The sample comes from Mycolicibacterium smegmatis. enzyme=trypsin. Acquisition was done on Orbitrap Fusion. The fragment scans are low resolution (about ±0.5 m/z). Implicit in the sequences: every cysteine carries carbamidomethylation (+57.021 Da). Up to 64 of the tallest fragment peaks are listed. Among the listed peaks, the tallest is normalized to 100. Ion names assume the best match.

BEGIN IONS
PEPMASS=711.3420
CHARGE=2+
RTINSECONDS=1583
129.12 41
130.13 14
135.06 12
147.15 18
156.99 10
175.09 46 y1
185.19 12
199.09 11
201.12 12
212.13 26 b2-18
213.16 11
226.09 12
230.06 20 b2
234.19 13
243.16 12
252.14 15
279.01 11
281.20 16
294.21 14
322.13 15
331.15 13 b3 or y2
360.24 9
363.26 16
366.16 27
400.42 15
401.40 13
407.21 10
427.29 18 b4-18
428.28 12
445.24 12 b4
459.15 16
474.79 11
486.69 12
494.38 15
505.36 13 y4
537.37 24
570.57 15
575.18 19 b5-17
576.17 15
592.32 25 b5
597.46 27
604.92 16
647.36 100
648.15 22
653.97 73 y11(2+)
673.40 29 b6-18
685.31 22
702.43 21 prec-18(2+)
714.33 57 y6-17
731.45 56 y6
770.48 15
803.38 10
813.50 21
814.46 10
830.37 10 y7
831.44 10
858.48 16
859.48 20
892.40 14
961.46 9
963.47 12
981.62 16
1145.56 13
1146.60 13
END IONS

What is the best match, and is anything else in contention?
DNTNFVPESSRR - very strong

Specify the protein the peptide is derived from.
Pyridoxal-dependent decarboxylase (MSMEI_3426, I7GBI6), residues 329 to 340.